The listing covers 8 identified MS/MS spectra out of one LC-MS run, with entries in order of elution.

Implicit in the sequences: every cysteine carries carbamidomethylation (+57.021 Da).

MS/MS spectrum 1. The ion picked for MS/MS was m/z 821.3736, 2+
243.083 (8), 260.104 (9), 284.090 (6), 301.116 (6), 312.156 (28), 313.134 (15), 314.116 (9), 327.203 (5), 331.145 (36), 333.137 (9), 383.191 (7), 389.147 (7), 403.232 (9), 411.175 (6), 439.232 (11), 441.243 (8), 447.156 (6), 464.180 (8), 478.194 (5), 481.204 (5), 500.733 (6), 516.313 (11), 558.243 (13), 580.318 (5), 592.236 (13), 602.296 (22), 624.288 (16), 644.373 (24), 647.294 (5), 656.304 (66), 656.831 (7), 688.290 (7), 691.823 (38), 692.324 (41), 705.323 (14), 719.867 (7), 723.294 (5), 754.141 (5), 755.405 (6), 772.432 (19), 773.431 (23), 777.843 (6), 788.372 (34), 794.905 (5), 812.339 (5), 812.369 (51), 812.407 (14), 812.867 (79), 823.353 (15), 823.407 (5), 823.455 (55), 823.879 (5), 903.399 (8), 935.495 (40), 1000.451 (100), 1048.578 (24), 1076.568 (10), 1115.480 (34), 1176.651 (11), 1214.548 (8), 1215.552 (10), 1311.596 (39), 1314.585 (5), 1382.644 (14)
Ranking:
1. QMAPVDPDWYYTR, probability 99%
Error: +2.0 ppm
Cleavages seen: 9 of 12
Measured neutral mass: 1640.733 Da
Ions assigned:
243.083 8 b2-17
260.104 9 b2
284.090 6 ?
301.116 6 ?
312.156 28 int(PVD)
313.134 15 b3-18
314.116 9 b3-17
327.203 5 ?
331.145 36 b3
333.137 9 ?
383.191 7 int(APVD)
389.147 7 ?
403.232 9 ?
411.175 6 b4-17
439.232 11 y3
441.243 8 ?
447.156 6 ?
464.180 8 ?
478.194 5 ?
481.204 5 ?
500.733 6 y7^2+
516.313 11 ?
558.243 13 y8^2+
580.318 5 ?
592.236 13 ?
602.296 22 y4
624.288 16 b6-18
644.373 24 ?
647.294 5 y10-18^2+
656.304 66 y10^2+
656.831 7 ?
688.290 7 ?
691.823 38 y11^2+
692.324 41 y11^2+ 13C
705.323 14 ?
719.867 7 ?
723.294 5 ?
754.141 5 ?
755.405 6 ?
772.432 19 ?
773.431 23 ?
777.843 6 ?
788.372 34 y5
794.905 5 ?
812.339 5 ?
812.369 51 prec-18^2+
812.407 14 ?
812.867 79 prec-17^2+
823.353 15 ?
823.407 5 ?
823.455 55 ?
823.879 5 ?
903.399 8 y6
935.495 40 ?
1000.451 100 y7
1048.578 24 ?
1076.568 10 ?
1115.480 34 y8
1176.651 11 ?
1214.548 8 y9
1215.552 10 y9 13C
1311.596 39 y10
1314.585 5 ?
1382.644 14 y11

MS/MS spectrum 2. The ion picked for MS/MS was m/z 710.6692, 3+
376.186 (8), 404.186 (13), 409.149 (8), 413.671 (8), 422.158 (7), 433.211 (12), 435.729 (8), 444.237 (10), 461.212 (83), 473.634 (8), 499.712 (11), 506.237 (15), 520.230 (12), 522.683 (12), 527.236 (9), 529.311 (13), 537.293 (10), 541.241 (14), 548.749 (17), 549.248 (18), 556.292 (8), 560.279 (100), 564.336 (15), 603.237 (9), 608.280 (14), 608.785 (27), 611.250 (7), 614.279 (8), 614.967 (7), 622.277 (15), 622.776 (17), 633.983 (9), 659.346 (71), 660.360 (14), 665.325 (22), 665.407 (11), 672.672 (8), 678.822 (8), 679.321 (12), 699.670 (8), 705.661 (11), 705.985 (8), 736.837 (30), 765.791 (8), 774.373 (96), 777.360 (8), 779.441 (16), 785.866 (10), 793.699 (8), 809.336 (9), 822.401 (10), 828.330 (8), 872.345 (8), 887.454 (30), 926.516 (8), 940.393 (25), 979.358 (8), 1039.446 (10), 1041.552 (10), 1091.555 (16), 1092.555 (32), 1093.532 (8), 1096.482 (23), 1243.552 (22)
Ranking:
1. WNASHTQDVGFLDVVGNDR, probability 99%
Error: -3.2 ppm
Cleavages seen: 9 of 18
Measured neutral mass: 2128.986 Da
Ions assigned:
376.186 8 int(FLD)
404.186 13 y3
409.149 8 ?
413.671 8 ?
422.158 7 ?
433.211 12 int(GFLD)
435.729 8 ?
444.237 10 y8^2+
461.212 83 y4
473.634 8 ?
499.712 11 ?
506.237 15 ?
520.230 12 b9^2+
522.683 12 ?
527.236 9 ?
529.311 13 ?
537.293 10 ?
541.241 14 ?
548.749 17 b10^2+
549.248 18 b10^2+ 13C
556.292 8 ?
560.279 100 y5
564.336 15 ?
603.237 9 ?
608.280 14 ?
608.785 27 ?
611.250 7 ?
614.279 8 ?
614.967 7 ?
622.277 15 b11^2+
622.776 17 b11^2+ 13C
633.983 9 ?
659.346 71 y6
660.360 14 ?
665.325 22 ?
665.407 11 ?
672.672 8 ?
678.822 8 b12^2+
679.321 12 b12^2+ 13C
699.670 8 ?
705.661 11 ?
705.985 8 ?
736.837 30 ?
765.791 8 ?
774.373 96 y7
777.360 8 b14-17^2+
779.441 16 ?
785.866 10 b14^2+
793.699 8 ?
809.336 9 ?
822.401 10 ?
828.330 8 ?
872.345 8 ?
887.454 30 y8
926.516 8 ?
940.393 25 b8
979.358 8 ?
1039.446 10 b9
1041.552 10 ?
1091.555 16 y10
1092.555 32 ?
1093.532 8 ?
1096.482 23 b10
1243.552 22 b11

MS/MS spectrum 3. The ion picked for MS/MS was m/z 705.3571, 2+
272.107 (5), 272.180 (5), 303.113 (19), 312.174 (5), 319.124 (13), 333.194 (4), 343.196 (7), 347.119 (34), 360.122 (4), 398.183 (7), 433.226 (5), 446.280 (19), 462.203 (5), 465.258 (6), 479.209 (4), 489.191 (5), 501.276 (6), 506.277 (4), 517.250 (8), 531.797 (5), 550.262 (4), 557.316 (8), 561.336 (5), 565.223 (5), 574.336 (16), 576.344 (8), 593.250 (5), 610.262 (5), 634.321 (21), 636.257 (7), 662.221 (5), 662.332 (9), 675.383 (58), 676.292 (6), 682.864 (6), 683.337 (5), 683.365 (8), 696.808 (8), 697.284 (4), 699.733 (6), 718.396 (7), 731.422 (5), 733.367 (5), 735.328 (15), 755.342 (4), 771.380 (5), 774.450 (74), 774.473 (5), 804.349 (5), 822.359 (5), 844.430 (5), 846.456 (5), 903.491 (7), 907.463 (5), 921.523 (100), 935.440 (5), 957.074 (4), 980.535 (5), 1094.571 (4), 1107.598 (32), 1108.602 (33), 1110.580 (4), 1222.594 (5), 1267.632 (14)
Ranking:
1. AACWFVTQLWK, probability 99%
Error: +2.5 ppm
Cleavages seen: 8 of 10
Measured neutral mass: 1408.700 Da
Ions assigned:
272.107 5 ?
272.180 5 ?
303.113 19 b3
312.174 5 ?
319.124 13 int(CW-28)
333.194 4 y2
343.196 7 int(TQL)
347.119 34 int(CW)
360.122 4 ?
398.183 7 ?
433.226 5 int(WFV)
446.280 19 y3
462.203 5 ?
465.258 6 ?
479.209 4 ?
489.191 5 b4
501.276 6 ?
506.277 4 ?
517.250 8 ?
531.797 5 ?
550.262 4 ?
557.316 8 y4-17
561.336 5 ?
565.223 5 int(ACWF)
574.336 16 y4
576.344 8 ?
593.250 5 ?
610.262 5 ?
634.321 21 y9^2+
636.257 7 b5
662.221 5 ?
662.332 9 ?
675.383 58 y5
676.292 6 ?
682.864 6 ?
683.337 5 ?
683.365 8 ?
696.808 8 ?
697.284 4 ?
699.733 6 ?
718.396 7 ?
731.422 5 ?
733.367 5 ?
735.328 15 b6
755.342 4 ?
771.380 5 ?
774.450 74 y6
774.473 5 ?
804.349 5 ?
822.359 5 ?
844.430 5 ?
846.456 5 ?
903.491 7 ?
907.463 5 ?
921.523 100 y7
935.440 5 ?
957.074 4 ?
980.535 5 ?
1094.571 4 ?
1107.598 32 y8
1108.602 33 y8 13C
1110.580 4 ?
1222.594 5 ?
1267.632 14 y9

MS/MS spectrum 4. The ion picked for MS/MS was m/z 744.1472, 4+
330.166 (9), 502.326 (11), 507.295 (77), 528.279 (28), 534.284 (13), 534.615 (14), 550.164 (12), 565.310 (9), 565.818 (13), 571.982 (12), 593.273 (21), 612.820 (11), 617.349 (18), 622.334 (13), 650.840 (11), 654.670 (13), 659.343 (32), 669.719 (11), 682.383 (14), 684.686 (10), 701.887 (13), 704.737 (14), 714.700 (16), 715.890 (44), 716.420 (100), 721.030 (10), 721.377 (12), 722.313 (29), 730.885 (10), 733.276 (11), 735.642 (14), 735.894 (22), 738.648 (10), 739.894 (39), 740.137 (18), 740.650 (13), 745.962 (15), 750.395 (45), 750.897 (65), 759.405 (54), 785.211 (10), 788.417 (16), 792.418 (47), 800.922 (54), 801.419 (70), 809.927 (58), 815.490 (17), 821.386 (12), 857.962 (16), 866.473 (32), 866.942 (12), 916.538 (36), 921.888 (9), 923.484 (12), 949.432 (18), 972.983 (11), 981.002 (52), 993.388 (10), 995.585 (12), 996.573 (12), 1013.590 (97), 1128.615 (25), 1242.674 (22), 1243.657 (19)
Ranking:
1. KIVEPDVHNLGDISTLNDPSVVEELIK, probability 90%
Error: -3.7 ppm
Cleavages seen: 10 of 26
Protein: Acetyl-coenzyme A synthetase (EDS130_LOCUS8140, A0A814HC23)
Measured neutral mass: 2972.560 Da
Ions assigned:
330.166 9 ?
502.326 11 y4
507.295 77 y9^2+
528.279 28 ?
534.284 13 ?
534.615 14 ?
550.164 12 ?
565.310 9 ?
565.818 13 ?
571.982 12 ?
593.273 21 ?
612.820 11 y11-18^2+
617.349 18 ?
622.334 13 ?
650.840 11 b12-17^2+
654.670 13 ?
659.343 32 b12^2+
669.719 11 ?
682.383 14 b6
684.686 10 ?
701.887 13 ?
704.737 14 ?
714.700 16 ?
715.890 44 b13^2+
716.420 100 ?
721.030 10 ?
721.377 12 ?
722.313 29 ?
730.885 10 ?
733.276 11 ?
735.642 14 ?
735.894 22 ?
738.648 10 ?
739.894 39 prec-17^4+
740.137 18 ?
740.650 13 ?
745.962 15 ?
750.395 45 b14-18^2+
750.897 65 b14-17^2+
759.405 54 b14^2+
785.211 10 ?
788.417 16 ?
792.418 47 ?
800.922 54 b15-18^2+
801.419 70 b15-17^2+
809.927 58 b15^2+
815.490 17 ?
821.386 12 ?
857.962 16 b16-17^2+
866.473 32 b16^2+
866.942 12 ?
916.538 36 y8
921.888 9 ?
923.484 12 b17^2+
949.432 18 ?
972.983 11 ?
981.002 52 b18^2+
993.388 10 ?
995.585 12 y9-18
996.573 12 y9-17
1013.590 97 y9
1128.615 25 y10
1242.674 22 y11
1243.657 19 y23-18^2+

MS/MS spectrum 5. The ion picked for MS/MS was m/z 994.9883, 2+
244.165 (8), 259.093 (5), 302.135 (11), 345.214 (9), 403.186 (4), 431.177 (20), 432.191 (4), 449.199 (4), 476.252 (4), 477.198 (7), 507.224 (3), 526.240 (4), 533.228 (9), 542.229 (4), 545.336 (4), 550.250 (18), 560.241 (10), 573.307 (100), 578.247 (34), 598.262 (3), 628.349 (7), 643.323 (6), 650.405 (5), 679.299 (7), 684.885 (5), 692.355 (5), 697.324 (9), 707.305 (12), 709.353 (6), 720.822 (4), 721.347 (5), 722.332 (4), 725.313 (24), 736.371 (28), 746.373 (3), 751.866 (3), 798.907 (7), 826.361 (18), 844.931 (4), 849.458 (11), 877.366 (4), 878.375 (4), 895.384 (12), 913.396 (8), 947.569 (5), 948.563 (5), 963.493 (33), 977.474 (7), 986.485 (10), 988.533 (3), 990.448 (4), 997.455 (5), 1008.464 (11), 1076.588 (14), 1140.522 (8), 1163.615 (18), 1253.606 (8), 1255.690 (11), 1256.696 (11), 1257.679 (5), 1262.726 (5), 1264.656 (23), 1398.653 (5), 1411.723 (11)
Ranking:
1. TAEQFFTSIDLYPMTPK, probability 90%
Error: +1.0 ppm
Cleavages seen: 7 of 16
Measured neutral mass: 1987.962 Da
Ions assigned:
244.165 8 y2
259.093 5 ?
302.135 11 b3
345.214 9 y3
403.186 4 ?
431.177 20 ?
432.191 4 ?
449.199 4 ?
476.252 4 y4
477.198 7 ?
507.224 3 ?
526.240 4 ?
533.228 9 ?
542.229 4 ?
545.336 4 ?
550.250 18 ?
560.241 10 b5-17
573.307 100 y5
578.247 34 ?
598.262 3 ?
628.349 7 ?
643.323 6 ?
650.405 5 ?
679.299 7 ?
684.885 5 ?
692.355 5 ?
697.324 9 ?
707.305 12 b6-17
709.353 6 ?
720.822 4 ?
721.347 5 ?
722.332 4 ?
725.313 24 ?
736.371 28 y6
746.373 3 ?
751.866 3 ?
798.907 7 ?
826.361 18 ?
844.931 4 ?
849.458 11 y7
877.366 4 ?
878.375 4 ?
895.384 12 b8-17
913.396 8 ?
947.569 5 ?
948.563 5 ?
963.493 33 ?
977.474 7 ?
986.485 10 prec-17^2+
988.533 3 ?
990.448 4 ?
997.455 5 ?
1008.464 11 b9-17
1076.588 14 ?
1140.522 8 b10
1163.615 18 ?
1253.606 8 b11
1255.690 11 ?
1256.696 11 ?
1257.679 5 ?
1262.726 5 ?
1264.656 23 ?
1398.653 5 b12-18
1411.723 11 ?

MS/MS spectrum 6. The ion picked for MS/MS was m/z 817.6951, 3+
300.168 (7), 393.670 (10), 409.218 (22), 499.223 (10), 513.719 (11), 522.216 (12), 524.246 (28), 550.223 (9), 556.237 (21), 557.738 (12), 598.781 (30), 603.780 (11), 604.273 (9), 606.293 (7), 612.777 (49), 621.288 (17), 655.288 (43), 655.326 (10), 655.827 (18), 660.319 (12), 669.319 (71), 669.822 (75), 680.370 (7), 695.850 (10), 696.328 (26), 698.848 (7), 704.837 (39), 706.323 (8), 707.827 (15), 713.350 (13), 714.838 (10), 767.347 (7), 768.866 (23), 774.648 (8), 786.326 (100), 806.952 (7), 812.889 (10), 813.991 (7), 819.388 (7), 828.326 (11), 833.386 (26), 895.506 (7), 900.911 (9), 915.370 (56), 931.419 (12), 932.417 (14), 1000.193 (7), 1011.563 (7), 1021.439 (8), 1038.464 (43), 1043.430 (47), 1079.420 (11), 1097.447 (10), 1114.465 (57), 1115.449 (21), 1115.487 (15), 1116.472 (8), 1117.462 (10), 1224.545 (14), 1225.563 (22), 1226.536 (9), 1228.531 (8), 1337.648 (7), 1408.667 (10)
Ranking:
1. LDNCHSTPLWLAQEMMDYAR, probability 90%
Error: -7.4 ppm
Cleavages seen: 10 of 19
Measured neutral mass: 2450.063 Da
Ions assigned:
300.168 7 int(LW)
393.670 10 y6^2+
409.218 22 y3
499.223 10 ?
513.719 11 ?
522.216 12 y8^2+
524.246 28 y4
550.223 9 ?
556.237 21 ?
557.738 12 y9^2+
598.781 30 ?
603.780 11 ?
604.273 9 ?
606.293 7 ?
612.777 49 b10^2+
621.288 17 ?
655.288 43 y5
655.326 10 ?
655.827 18 ?
660.319 12 b11-18^2+
669.319 71 b11^2+
669.822 75 b11^2+ 13C
680.370 7 ?
695.850 10 ?
696.328 26 b12-17^2+
698.848 7 ?
704.837 39 b12^2+
706.323 8 ?
707.827 15 ?
713.350 13 ?
714.838 10 ?
767.347 7 ?
768.866 23 b13^2+
774.648 8 ?
786.326 100 y6
806.952 7 ?
812.889 10 ?
813.991 7 ?
819.388 7 ?
828.326 11 b7
833.386 26 b14^2+
895.506 7 ?
900.911 9 ?
915.370 56 y7
931.419 12 ?
932.417 14 ?
1000.193 7 ?
1011.563 7 ?
1021.439 8 b9-17
1038.464 43 b9
1043.430 47 y8
1079.420 11 ?
1097.447 10 y9-17
1114.465 57 y9
1115.449 21 ?
1115.487 15 ?
1116.472 8 ?
1117.462 10 ?
1224.545 14 b10
1225.563 22 ?
1226.536 9 ?
1228.531 8 ?
1337.648 7 ?
1408.667 10 b12

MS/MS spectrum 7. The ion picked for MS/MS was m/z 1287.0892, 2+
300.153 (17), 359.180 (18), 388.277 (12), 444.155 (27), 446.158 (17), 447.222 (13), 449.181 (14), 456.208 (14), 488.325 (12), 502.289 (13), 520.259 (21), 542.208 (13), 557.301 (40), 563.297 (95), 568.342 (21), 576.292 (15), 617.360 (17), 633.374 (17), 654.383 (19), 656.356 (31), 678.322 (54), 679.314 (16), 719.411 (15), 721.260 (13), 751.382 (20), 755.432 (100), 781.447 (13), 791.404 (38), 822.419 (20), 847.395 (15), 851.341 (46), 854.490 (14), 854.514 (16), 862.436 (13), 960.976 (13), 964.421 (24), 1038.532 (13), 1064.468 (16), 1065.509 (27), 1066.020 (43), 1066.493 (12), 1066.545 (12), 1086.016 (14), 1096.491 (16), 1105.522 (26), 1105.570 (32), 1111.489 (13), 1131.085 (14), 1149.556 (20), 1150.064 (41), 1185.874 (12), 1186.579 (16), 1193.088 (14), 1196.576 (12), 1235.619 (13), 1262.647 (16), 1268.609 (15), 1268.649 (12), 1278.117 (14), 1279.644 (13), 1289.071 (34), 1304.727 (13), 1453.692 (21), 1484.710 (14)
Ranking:
1. CDPAPFYLFDEIDQALDPQYR, probability 99%
Error: +2.3 ppm
Cleavages seen: 10 of 20
Measured neutral mass: 2572.164 Da
Ions assigned:
300.153 17 int(ALD)
359.180 18 ?
388.277 12 ?
444.155 27 b4
446.158 17 ?
447.222 13 ?
449.181 14 ?
456.208 14 ?
488.325 12 ?
502.289 13 ?
520.259 21 ?
542.208 13 ?
557.301 40 ?
563.297 95 y4
568.342 21 ?
576.292 15 ?
617.360 17 ?
633.374 17 ?
654.383 19 ?
656.356 31 ?
678.322 54 y5
679.314 16 ?
719.411 15 ?
721.260 13 ?
751.382 20 ?
755.432 100 ?
781.447 13 ?
791.404 38 y6
822.419 20 ?
847.395 15 ?
851.341 46 b7
854.490 14 ?
854.514 16 ?
862.436 13 y7
960.976 13 ?
964.421 24 b8
1038.532 13 ?
1064.468 16 ?
1065.509 27 y17^2+
1066.020 43 ?
1066.493 12 ?
1066.545 12 ?
1086.016 14 ?
1096.491 16 ?
1105.522 26 y9
1105.570 32 ?
1111.489 13 b9
1131.085 14 ?
1149.556 20 y19^2+
1150.064 41 y19^2+ 13C
1185.874 12 ?
1186.579 16 ?
1193.088 14 ?
1196.576 12 ?
1235.619 13 ?
1262.647 16 ?
1268.609 15 ?
1268.649 12 ?
1278.117 14 ?
1279.644 13 ?
1289.071 34 ?
1304.727 13 ?
1453.692 21 ?
1484.710 14 ?

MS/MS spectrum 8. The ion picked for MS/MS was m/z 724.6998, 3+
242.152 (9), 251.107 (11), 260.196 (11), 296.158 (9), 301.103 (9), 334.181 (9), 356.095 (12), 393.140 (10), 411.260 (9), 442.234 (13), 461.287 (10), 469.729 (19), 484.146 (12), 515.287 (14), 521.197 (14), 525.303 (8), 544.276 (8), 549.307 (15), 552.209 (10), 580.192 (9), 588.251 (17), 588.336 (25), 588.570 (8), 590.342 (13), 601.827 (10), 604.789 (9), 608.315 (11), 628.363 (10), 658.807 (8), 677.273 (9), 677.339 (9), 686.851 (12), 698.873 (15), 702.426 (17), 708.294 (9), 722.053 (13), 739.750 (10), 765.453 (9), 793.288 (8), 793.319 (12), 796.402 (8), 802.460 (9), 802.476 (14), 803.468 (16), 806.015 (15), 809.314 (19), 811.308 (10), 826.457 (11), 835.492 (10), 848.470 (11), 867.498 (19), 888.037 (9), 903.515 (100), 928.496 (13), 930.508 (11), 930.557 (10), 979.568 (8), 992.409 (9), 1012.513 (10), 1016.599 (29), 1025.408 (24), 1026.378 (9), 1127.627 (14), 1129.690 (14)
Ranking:
1. YDNMADVFSIITTLQALEK, probability 90%
Error: -2.0 ppm
Cleavages seen: 7 of 18
Measured neutral mass: 2171.078 Da
Ions assigned:
242.152 9 ?
251.107 11 ?
260.196 11 ?
296.158 9 ?
301.103 9 ?
334.181 9 ?
356.095 12 ?
393.140 10 b3
411.260 9 ?
442.234 13 ?
461.287 10 ?
469.729 19 ?
484.146 12 ?
515.287 14 ?
521.197 14 ?
525.303 8 ?
544.276 8 ?
549.307 15 ?
552.209 10 ?
580.192 9 ?
588.251 17 ?
588.336 25 y5
588.570 8 ?
590.342 13 ?
601.827 10 ?
604.789 9 ?
608.315 11 ?
628.363 10 ?
658.807 8 ?
677.273 9 ?
677.339 9 ?
686.851 12 ?
698.873 15 ?
702.426 17 ?
708.294 9 ?
722.053 13 ?
739.750 10 ?
765.453 9 ?
793.288 8 ?
793.319 12 ?
796.402 8 ?
802.460 9 y7
802.476 14 ?
803.468 16 ?
806.015 15 ?
809.314 19 b7
811.308 10 ?
826.457 11 ?
835.492 10 ?
848.470 11 ?
867.498 19 ?
888.037 9 ?
903.515 100 y8
928.496 13 ?
930.508 11 ?
930.557 10 ?
979.568 8 ?
992.409 9 ?
1012.513 10 ?
1016.599 29 y9
1025.408 24 b9-18
1026.378 9 b9-17
1127.627 14 ?
1129.690 14 y10

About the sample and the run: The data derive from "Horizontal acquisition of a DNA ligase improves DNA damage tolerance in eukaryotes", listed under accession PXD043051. This one is from Adineta vaga. The sample: material: whole animal soluble protein extract. Protease: trypsin. MS/MS acquired on timsTOF Pro.